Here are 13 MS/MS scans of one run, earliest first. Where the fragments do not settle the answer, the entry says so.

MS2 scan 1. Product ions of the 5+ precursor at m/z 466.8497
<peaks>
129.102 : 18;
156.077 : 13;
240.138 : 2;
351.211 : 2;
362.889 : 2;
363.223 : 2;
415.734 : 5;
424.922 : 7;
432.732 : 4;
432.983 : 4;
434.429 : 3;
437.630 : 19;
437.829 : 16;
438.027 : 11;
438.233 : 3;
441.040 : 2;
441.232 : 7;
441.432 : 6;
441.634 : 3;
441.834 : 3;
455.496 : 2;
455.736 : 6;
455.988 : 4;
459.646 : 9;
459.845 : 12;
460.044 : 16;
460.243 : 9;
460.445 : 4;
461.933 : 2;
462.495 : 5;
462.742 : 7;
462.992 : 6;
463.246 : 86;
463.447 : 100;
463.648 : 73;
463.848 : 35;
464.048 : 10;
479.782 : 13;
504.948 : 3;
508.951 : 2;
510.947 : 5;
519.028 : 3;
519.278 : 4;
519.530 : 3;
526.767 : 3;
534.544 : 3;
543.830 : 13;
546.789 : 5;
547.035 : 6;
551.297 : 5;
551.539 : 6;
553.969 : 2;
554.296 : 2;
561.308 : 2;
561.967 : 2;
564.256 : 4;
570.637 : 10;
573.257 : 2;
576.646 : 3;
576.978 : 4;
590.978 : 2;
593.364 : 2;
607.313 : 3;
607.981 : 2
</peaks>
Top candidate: EKRQEEEESVKKERQGRGK
Confidence: probable
Lower-ranked matches: none found
Chemical formula: C94H164N34O35
Cleavages seen: 9 of 18
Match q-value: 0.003
Taxon: Homo sapiens
Fragment ions: 129.10 -> y1-H2O, 240.14 -> b2-H2O, 351.21 -> y6++, 362.89 -> y9+++, 363.22 -> y9+++ isotope, 415.73 -> y7++, 424.92 -> y11+++, 441.04 -> y18^5, 463.25 -> precursor-H2O^5, 463.45 -> precursor-NH3^5, 463.65 -> precursor-NH3^5 isotope, 463.85 -> precursor-NH3^5 2nd isotope, 464.05 -> precursor-NH3^5 3rd isotope, 479.78 -> y8++, 510.95 -> y13+++, 543.83 -> y9++, 553.97 -> y14+++, 564.26 -> b9-H2O++, 573.26 -> b9++, 593.36 -> y10++

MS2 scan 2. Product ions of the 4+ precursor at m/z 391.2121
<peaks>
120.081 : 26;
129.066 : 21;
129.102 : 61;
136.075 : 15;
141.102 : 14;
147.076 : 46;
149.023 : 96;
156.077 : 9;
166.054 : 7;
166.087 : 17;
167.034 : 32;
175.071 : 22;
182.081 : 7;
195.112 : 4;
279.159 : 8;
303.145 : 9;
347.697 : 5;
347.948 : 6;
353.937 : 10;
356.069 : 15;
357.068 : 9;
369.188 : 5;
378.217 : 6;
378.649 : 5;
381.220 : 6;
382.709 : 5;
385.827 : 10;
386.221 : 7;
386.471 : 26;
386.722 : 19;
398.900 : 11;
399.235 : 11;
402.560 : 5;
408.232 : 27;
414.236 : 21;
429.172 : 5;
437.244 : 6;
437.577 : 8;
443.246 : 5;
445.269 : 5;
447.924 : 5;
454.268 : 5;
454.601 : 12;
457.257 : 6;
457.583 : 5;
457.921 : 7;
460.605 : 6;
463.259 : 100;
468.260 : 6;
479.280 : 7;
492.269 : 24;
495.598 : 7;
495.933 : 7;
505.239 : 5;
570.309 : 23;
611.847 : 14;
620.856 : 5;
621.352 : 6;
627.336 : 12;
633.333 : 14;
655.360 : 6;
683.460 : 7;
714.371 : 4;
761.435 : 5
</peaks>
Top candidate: SSPRGGMKKKTTHF
Confidence: confident
Lower-ranked matches: none found
Chemical formula: C67H112N22O19S
Cleavages seen: 8 of 13
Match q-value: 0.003
Taxon: Homo sapiens
Fragment ions: 120.08 -> immonium F, 147.08 -> a2, 166.09 -> y1, 175.07 -> b2, 303.15 -> y2, 347.70 -> y12++++, 347.95 -> y12++++ isotope, 381.22 -> y6++, 445.27 -> y7++, 463.26 -> y12+++, 468.26 -> KTTH internal, 492.27 -> y13+++, 505.24 -> y4, 621.35 -> b12-H2O++, 627.34 -> PRGGMK internal, 633.33 -> y5, 761.44 -> y6

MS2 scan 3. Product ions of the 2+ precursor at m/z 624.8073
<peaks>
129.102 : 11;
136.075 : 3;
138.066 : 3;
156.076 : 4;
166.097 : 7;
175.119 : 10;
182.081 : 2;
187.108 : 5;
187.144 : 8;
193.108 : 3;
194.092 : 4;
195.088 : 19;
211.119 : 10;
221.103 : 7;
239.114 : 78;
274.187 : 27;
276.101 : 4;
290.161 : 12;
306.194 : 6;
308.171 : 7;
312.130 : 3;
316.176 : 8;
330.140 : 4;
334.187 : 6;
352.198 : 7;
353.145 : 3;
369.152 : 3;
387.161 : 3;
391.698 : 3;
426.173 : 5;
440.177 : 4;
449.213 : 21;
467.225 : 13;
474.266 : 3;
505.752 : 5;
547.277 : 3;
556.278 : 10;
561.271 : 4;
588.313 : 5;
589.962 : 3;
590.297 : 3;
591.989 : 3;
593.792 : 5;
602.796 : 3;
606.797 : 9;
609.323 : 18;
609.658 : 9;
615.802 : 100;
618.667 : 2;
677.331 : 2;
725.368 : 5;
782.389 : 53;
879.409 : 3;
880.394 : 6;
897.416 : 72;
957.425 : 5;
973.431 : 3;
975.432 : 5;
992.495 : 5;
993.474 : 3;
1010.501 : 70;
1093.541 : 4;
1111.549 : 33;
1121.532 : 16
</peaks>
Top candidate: not identified

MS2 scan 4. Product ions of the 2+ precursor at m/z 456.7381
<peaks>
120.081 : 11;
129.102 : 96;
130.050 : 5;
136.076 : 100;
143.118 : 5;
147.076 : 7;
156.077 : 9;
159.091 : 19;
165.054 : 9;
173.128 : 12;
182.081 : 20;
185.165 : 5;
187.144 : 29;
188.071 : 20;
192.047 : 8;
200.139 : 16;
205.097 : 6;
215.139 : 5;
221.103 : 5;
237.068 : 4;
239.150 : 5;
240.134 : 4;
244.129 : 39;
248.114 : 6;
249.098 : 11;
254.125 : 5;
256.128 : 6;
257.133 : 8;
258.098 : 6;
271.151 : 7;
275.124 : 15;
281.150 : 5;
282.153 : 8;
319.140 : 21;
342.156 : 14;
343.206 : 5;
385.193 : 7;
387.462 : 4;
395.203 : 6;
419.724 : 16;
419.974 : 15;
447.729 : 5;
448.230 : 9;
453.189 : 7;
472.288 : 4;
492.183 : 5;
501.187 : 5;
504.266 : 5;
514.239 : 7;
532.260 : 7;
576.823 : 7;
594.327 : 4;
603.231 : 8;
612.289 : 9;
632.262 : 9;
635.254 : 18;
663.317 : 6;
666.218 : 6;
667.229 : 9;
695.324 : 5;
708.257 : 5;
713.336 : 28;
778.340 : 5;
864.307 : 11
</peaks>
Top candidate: AKTGVHHY
Confidence: likely
Lower-ranked matches: none found
Fragment ions: 136.08 -> immonium Y, 182.08 -> y1, 200.14 -> b2, 319.14 -> y2, 395.20 -> TGVH internal, 447.73 -> precursor-H2O++, 612.29 -> y5, 695.32 -> y6-H2O, 713.34 -> y6

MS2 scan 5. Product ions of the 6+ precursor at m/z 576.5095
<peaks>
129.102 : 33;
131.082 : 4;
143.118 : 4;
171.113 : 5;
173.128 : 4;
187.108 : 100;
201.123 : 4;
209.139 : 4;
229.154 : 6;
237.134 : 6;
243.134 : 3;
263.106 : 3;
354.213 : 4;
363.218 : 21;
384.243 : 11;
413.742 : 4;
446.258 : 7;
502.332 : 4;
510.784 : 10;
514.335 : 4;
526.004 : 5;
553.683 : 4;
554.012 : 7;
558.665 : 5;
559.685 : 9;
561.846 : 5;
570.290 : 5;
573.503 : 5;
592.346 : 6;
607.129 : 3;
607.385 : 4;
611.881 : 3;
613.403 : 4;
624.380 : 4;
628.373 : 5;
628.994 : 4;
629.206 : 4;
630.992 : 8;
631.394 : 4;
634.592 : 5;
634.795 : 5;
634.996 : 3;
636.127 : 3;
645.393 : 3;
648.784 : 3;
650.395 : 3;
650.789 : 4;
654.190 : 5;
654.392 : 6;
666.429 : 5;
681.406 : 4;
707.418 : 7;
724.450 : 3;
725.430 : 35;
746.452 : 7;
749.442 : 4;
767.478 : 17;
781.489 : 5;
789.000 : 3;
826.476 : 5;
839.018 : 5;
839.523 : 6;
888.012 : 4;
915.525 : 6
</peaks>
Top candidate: no confident match

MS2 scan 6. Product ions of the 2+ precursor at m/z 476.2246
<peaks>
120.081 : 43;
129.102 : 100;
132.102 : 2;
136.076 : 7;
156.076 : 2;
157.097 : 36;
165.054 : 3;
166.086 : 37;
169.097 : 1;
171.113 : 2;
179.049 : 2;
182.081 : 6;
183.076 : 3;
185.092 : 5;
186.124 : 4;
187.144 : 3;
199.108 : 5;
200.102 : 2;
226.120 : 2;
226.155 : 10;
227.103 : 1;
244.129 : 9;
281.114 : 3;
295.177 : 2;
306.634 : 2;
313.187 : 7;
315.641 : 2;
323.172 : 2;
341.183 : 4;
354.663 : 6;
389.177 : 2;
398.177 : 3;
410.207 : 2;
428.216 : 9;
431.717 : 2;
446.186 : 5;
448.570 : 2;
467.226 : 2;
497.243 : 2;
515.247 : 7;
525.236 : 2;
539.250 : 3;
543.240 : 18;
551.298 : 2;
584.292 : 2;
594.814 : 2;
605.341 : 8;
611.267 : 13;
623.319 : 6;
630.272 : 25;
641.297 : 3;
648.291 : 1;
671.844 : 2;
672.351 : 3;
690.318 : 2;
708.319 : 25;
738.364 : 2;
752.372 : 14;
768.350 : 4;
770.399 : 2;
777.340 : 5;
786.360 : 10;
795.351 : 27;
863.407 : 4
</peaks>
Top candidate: GVSPKDSDF
Confidence: probable
Lower-ranked matches: none found
Chemical formula: C41H62N10O16
Cleavages seen: 5 of 8
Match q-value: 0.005
Taxon: Homo sapiens
Fragment ions: 120.08 -> immonium F, 129.10 -> a2, 157.10 -> b2, 166.09 -> y1, 185.09 -> SP internal, 226.12 -> b3-H2O, 226.16 -> PK internal, 244.13 -> b3, 281.11 -> y2, 313.19 -> a4, 323.17 -> b4-H2O, 341.18 -> b4, 354.66 -> y6++, 389.18 -> y7-H2O++, 398.18 -> y7++, 428.22 -> SPKD internal, 446.19 -> KDSD internal, 543.24 -> PKDSD internal, 611.27 -> y5, 708.32 -> y6, 768.35 -> b8-H2O, 777.34 -> y7-H2O, 786.36 -> b8, 795.35 -> y7

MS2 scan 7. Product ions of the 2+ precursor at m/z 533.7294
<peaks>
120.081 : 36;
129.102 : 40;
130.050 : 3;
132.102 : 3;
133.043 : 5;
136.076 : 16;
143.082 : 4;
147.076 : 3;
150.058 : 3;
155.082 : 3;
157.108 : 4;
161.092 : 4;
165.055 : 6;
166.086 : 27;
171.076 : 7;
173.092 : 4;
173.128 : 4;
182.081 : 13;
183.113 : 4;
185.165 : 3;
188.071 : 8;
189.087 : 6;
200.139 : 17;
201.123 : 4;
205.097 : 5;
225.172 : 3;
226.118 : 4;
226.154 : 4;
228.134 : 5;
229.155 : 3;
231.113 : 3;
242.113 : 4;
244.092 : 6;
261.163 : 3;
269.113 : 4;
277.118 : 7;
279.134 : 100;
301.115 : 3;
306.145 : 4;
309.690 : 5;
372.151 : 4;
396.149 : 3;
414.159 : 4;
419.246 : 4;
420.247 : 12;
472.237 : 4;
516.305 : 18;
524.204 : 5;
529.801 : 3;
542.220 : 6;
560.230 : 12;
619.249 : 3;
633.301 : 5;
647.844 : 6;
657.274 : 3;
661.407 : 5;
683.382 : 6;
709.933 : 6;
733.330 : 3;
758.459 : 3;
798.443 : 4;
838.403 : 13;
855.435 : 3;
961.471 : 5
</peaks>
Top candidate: STAGDQPMPY
Confidence: confident
Lower-ranked matches: none found
Chemical formula: C45H67N11O17S
Cleavages seen: 4 of 9
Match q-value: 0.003
Taxon: Homo sapiens
Fragment ions: 136.08 -> immonium Y, 161.09 -> a2, 171.08 -> b2-H2O, 182.08 -> y1, 189.09 -> b2, 242.11 -> b3-H2O, 244.09 -> AGD internal, 279.13 -> y2, 301.12 -> GDQ internal, 372.15 -> AGDQ internal, 414.16 -> b5-H2O, 542.22 -> b6-H2O, 560.23 -> b6

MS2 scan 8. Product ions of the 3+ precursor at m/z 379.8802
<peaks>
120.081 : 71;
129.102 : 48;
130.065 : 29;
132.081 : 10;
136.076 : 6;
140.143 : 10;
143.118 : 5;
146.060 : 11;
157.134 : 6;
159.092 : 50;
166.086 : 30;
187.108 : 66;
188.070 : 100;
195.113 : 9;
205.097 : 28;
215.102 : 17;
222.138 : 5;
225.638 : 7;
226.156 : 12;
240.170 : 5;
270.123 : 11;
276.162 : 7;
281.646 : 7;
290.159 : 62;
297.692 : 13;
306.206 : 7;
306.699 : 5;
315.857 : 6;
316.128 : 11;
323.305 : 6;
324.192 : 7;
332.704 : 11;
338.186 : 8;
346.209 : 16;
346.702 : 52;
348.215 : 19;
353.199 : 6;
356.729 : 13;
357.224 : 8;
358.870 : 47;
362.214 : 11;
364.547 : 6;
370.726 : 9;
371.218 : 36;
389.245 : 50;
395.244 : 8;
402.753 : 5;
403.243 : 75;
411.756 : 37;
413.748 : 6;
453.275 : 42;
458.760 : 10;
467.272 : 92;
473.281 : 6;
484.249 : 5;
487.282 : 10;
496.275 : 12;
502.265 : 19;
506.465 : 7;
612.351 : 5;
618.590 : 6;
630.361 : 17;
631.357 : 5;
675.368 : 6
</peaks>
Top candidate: RRHEILQW
Confidence: probable
Lower-ranked matches: none found
Chemical formula: C51H80N18O12
Cleavages seen: 5 of 7
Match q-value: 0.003
Taxon: Homo sapiens
Fragment ions: 159.09 -> immonium W, 205.10 -> y1, 225.64 -> b3++, 281.65 -> b4-NH3++, 290.16 -> b4++, 316.13 -> y2-NH3, 338.19 -> b5-NH3++, 346.70 -> b5++, 403.24 -> b6++, 458.76 -> b7-NH3++, 467.27 -> b7++, 675.37 -> b5-NH3

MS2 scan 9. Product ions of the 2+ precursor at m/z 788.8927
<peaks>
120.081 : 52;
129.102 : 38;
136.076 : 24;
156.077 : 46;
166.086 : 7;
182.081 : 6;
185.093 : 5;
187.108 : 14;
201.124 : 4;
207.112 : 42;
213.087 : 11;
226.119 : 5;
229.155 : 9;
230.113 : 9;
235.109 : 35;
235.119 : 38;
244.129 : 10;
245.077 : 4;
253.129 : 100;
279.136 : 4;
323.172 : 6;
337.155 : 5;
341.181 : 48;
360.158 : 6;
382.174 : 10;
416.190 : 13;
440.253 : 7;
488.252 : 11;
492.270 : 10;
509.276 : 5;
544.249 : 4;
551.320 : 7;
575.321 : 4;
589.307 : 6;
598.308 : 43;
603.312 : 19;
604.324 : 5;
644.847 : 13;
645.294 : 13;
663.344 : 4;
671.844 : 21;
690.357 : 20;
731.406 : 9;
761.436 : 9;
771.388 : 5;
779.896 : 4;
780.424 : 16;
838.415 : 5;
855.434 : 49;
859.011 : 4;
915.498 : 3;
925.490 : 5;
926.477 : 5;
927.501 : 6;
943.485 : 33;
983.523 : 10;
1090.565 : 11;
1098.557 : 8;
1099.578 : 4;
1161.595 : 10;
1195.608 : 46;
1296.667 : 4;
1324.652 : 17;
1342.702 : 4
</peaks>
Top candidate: no confident match

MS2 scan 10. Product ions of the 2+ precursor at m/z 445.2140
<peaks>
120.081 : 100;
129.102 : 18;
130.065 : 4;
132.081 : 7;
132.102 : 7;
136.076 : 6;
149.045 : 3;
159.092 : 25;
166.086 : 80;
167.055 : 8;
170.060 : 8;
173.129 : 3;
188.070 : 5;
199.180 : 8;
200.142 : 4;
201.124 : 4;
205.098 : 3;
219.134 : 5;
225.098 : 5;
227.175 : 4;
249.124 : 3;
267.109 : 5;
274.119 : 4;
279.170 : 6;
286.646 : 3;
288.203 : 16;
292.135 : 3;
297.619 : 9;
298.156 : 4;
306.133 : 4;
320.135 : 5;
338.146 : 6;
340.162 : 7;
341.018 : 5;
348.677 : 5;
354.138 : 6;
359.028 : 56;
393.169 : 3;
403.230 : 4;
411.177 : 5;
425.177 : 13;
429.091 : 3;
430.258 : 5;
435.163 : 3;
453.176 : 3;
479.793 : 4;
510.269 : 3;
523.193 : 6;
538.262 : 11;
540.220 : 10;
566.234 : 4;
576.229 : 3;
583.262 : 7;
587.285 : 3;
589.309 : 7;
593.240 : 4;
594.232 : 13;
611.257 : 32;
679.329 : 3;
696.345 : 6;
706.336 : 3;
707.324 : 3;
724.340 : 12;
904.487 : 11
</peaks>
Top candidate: WSHEALF
Confidence: probable
Lower-ranked matches: none found
Chemical formula: C43H56N10O11
Cleavages seen: 5 of 6
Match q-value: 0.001
Taxon: Homo sapiens
Fragment ions: 120.08 -> immonium F, 159.09 -> immonium W, 166.09 -> y1, 225.10 -> SH internal, 267.11 -> HE internal, 274.12 -> b2, 279.17 -> y2, 306.13 -> b5++, 320.14 -> HEA-H2O internal, 338.15 -> HEA internal, 354.14 -> SHE internal, 393.17 -> b3-H2O, 411.18 -> b3, 425.18 -> SHEA internal, 540.22 -> b4, 583.26 -> a5, 593.24 -> b5-H2O, 611.26 -> b5, 696.35 -> a6, 706.34 -> b6-H2O, 724.34 -> b6

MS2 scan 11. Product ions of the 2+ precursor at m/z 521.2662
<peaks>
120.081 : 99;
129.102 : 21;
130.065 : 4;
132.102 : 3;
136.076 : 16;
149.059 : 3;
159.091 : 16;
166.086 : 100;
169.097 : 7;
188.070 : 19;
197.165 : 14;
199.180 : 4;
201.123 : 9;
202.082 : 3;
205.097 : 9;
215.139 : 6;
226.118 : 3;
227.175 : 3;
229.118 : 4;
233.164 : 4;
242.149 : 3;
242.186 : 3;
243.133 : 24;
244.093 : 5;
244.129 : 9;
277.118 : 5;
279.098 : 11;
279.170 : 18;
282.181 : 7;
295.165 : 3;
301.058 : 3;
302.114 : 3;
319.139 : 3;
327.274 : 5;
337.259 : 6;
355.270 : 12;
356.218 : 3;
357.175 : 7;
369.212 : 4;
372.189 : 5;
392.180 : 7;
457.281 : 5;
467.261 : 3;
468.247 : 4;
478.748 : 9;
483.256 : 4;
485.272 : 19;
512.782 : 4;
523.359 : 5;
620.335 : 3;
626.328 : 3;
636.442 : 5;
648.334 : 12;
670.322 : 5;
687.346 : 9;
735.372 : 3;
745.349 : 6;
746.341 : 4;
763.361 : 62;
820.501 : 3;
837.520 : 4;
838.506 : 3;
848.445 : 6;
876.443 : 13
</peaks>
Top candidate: KDQIYDIF
Confidence: probable
Lower-ranked matches: none found
Chemical formula: C49H72N10O15
Cleavages seen: 6 of 7
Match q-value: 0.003
Taxon: Homo sapiens
Fragment ions: 120.08 -> immonium F, 136.08 -> immonium Y, 166.09 -> y1, 201.12 -> DI-CO internal, 226.12 -> b2-H2O, 229.12 -> DI internal, 242.15 -> QI internal, 244.09 -> DQ internal, 244.13 -> b2, 279.10 -> YD internal, 279.17 -> y2, 357.18 -> DQI internal, 372.19 -> b3, 392.18 -> IYD internal, 467.26 -> b4-H2O, 468.25 -> b4-NH3, 485.27 -> b4, 648.33 -> b5, 745.35 -> b6-H2O, 746.34 -> b6-NH3, 763.36 -> b6, 848.45 -> a7, 876.44 -> b7

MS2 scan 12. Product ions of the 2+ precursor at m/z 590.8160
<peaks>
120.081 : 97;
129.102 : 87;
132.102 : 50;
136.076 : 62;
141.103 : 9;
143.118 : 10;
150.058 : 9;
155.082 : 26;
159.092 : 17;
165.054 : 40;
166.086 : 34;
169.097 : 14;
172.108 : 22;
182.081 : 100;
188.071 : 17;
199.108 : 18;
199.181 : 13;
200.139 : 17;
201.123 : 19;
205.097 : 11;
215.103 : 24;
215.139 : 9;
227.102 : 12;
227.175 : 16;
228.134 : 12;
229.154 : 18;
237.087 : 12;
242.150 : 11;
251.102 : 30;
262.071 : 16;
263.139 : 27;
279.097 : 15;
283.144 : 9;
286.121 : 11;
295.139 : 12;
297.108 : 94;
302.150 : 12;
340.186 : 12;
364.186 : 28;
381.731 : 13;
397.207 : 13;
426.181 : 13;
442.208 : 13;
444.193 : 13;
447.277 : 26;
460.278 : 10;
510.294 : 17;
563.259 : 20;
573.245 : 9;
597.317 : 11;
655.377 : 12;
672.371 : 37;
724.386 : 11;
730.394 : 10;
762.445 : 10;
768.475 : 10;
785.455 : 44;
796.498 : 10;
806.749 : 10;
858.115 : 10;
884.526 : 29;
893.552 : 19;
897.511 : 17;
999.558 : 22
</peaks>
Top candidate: FKGPELLVDY
Confidence: probable
Lower-ranked matches: none found
Chemical formula: C57H85N11O16
Cleavages seen: 4 of 9
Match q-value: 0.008
Fragment ions: 120.08 -> immonium F, 136.08 -> immonium Y, 182.08 -> y1, 279.10 -> y2-H2O, 297.11 -> y2, 340.19 -> PEL internal, 397.21 -> GPEL internal, 672.37 -> b6, 785.46 -> b7, 884.53 -> b8, 999.56 -> b9

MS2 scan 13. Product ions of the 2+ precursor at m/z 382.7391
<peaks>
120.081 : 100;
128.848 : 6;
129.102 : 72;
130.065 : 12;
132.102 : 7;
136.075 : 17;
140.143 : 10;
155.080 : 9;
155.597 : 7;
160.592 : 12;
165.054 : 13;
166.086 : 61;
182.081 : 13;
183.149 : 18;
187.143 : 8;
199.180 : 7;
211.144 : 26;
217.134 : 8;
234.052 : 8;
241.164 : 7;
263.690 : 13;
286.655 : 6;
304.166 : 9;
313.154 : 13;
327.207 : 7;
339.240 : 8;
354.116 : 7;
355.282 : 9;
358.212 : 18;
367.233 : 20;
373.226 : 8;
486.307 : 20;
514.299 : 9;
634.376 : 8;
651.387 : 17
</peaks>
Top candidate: no reliable match

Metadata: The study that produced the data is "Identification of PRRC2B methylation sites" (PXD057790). Derived from Homo sapiens. Experimental condition: strain: HEK 293T; extract: chymotrypsin digest. The proteins underwent chymotrypsin digestion. The instrument was Q Exactive, and the fragmentation method was HCD.